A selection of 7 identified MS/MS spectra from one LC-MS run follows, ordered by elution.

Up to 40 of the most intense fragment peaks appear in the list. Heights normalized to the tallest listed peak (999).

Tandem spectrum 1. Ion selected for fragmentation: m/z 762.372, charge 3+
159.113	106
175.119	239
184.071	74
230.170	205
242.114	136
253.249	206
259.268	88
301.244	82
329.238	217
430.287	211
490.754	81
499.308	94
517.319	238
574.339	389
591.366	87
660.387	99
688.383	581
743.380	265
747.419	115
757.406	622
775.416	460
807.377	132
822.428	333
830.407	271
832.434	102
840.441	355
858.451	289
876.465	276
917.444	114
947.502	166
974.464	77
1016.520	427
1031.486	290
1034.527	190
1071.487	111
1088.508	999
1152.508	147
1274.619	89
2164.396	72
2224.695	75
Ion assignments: 175.119 y_1, 807.377 y_7, 1152.508 y_12, 329.238 b_1, 430.287 b_2, 517.319 b_3, 574.339 b_4, 688.383 b_5, 775.416 b_6, 876.465 b_7, 947.502 b_8, 1034.527 b_9, 743.380 y_7-CH4SO, 830.407 y_8-CH4SO, 917.444 y_9-CH4SO, 974.464 y_10-CH4SO, 1031.486 y_11-CH4SO, 1088.508 y_12-CH4SO, 499.308 b_3-H2O, 757.406 b_6-H2O, 858.451 b_7-H2O, 1016.520 b_9-H2O, 301.244 a_1, 660.387 a_5, 747.419 a_6, 230.170 intact tag
Rank 1: [+229.1629]-VTSGNSTASVGGGSSGSNNM[+15.9949]LR
Est. probability: 0.99
Calculated mass: 2284.0916 Da
Explained intensity: 79%
Cleavages seen: 12 of 21

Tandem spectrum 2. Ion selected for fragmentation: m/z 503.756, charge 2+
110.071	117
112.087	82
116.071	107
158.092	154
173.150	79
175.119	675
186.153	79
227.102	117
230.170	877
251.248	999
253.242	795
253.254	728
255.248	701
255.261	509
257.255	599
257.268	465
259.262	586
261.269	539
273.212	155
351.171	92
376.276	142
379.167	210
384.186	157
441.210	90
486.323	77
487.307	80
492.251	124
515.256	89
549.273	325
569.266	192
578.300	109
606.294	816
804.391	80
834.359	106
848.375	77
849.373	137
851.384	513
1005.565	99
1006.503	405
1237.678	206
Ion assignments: 175.119 y_1, 515.256 y_5, 379.167 b_1, 492.251 b_2, 549.273 b_3, 606.294 b_4, 158.092 y_1-NH3, 384.186 y_3-NH3, 441.210 y_4-NH3, 351.171 a_1, 578.300 a_4, 1006.503 precursor, 112.087 Imm-R-NH3, 230.170 intact tag
Rank 1: [+229.1629]-C[+45.9877]LGGPER
Est. probability: 0.90

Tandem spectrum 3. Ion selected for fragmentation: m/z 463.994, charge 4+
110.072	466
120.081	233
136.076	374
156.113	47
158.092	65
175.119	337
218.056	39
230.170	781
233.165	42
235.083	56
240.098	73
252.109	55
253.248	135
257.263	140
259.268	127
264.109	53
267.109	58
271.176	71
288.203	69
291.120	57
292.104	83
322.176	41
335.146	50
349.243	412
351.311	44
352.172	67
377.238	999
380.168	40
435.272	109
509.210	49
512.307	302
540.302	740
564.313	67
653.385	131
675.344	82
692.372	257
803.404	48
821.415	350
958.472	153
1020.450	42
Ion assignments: 175.119 y_1, 288.203 y_2, 435.272 y_3, 564.313 y_4, 692.372 y_5, 821.415 y_6, 958.472 y_7, 377.238 b_1, 540.302 b_2, 653.385 b_3, 158.092 y_1-NH3, 271.176 y_2-NH3, 675.344 y_5-NH3, 803.404 y_6-H2O, 349.243 a_1, 512.307 a_2, 252.109 internal NH, 267.109 internal HE, 380.168 internal AGNH, 509.210 internal NHEQ, 110.072 Imm-H, 120.081 Imm-F, 136.076 Imm-Y, 230.170 intact tag
Rank 1: [+229.1629]-FYLAGNHEQEFLR
Est. probability: 0.99
Calculated mass: 1851.9471 Da
Explained intensity: 85%
Cleavages seen: 10 of 12

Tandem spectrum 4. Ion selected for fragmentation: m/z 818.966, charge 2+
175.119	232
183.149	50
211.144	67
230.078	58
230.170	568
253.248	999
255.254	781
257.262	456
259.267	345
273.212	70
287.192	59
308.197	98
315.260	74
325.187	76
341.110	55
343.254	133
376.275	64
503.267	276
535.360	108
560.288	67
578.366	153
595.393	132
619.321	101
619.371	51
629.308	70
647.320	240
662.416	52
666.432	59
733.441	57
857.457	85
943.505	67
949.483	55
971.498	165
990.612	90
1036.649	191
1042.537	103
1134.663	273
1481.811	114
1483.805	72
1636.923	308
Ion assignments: 175.119 y_1, 595.393 y_5, 666.432 y_6, 990.612 y_9, 1134.663 y_11, 287.192 b_1, 503.267 b_3, 560.288 b_4, 647.320 b_5, 857.457 b_7, 971.498 b_8, 1042.537 b_9, 578.366 y_5-NH3, 629.308 b_5-H2O, 619.321 a_5, 943.505 a_8, 1636.923 precursor, 308.197 internal PPL, 325.187 internal PLN, 230.170 intact tag
Rank 1: [+229.1629]-GTDGSPLNAPPLIR
Est. probability: 0.99
Calculated mass: 1635.9147 Da
Explained intensity: 46%
Cleavages seen: 8 of 13

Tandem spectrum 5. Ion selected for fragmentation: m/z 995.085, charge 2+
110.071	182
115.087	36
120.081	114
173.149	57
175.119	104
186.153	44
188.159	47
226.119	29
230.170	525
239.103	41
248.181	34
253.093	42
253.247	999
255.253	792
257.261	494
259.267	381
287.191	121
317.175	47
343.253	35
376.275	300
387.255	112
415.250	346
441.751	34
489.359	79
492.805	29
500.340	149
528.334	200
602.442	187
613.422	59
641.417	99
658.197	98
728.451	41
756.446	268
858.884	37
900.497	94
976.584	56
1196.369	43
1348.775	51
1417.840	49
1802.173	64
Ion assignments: 376.275 y_1, 489.359 y_2, 602.442 y_3, 976.584 y_7, 287.191 b_1, 415.250 b_2, 528.334 b_3, 641.417 b_4, 756.446 b_5, 900.497 b_7, 387.255 a_2, 500.340 a_3, 613.422 a_4, 728.451 a_5, 230.170 intact tag
Rank 1: [+229.1629]-GQLIDSGITSADILK[+229.1629]
Est. probability: 0.99
Calculated mass: 1988.1560 Da
Explained intensity: 40%
Cleavages seen: 10 of 14

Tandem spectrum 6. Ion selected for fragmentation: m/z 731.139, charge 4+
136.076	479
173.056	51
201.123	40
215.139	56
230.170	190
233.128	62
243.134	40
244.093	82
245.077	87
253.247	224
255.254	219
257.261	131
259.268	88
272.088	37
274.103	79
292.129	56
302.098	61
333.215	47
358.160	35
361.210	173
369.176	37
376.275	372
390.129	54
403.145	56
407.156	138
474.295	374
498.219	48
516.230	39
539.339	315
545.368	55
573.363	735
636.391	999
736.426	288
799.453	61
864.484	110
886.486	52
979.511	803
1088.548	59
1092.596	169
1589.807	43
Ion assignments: 376.275 y_1, 539.339 y_2, 636.391 y_3, 799.453 y_4, 886.486 y_5, 1088.548 y_7, 361.210 b_1, 474.295 b_2, 573.363 b_3, 736.426 b_4, 864.484 b_5, 979.511 b_6, 1092.596 b_7, 1589.807 b_12-H2O, 333.215 a_1, 545.368 a_3, 173.056 internal GD, 201.123 internal LS, 215.139 internal LT, 243.134 internal EL, 244.093 internal QD, 245.077 internal DE, 274.103 internal TGD, 292.129 internal YQ, 302.098 internal GDE, 358.160 internal DEL, 403.145 internal TGDE, 407.156 internal YQD, 136.076 Imm-Y, 230.170 intact tag
Rank 1: [+229.1629]-MLVYQDLLTGDELLSDSYPYK[+229.1629]
Est. probability: 0.99
Calculated mass: 2920.5186 Da
Explained intensity: 87%
Cleavages seen: 13 of 20

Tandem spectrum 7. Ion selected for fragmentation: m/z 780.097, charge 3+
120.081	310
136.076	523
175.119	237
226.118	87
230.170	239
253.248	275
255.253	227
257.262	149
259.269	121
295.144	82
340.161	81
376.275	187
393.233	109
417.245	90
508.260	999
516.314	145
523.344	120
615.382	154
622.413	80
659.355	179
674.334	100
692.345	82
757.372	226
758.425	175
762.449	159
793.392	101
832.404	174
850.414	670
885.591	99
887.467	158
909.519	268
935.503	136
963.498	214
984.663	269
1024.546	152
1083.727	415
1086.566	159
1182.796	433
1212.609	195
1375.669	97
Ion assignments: 376.275 y_1, 659.355 b_4, 758.425 b_5, 887.467 b_6, 1086.566 b_8, 120.081 Imm-F, 230.170 intact tag
Rank 1: [+229.1629]-DSINVEQAFLTMAAEIK[+229.1629]
Est. probability: 0.90
Calculated mass: 2337.2656 Da
Explained intensity: 16%
Cleavages seen: 5 of 16

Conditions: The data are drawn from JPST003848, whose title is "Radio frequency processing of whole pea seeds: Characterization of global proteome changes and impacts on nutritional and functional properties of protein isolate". Organism: Lathyrus oleraceus subsp. oleraceus. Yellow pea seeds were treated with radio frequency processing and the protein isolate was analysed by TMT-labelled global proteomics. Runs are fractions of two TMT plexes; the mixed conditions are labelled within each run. Conditions of this sample: material: seed protein isolate. Protein digestion was performed with trypsin. Instrument of acquisition: Q Exactive.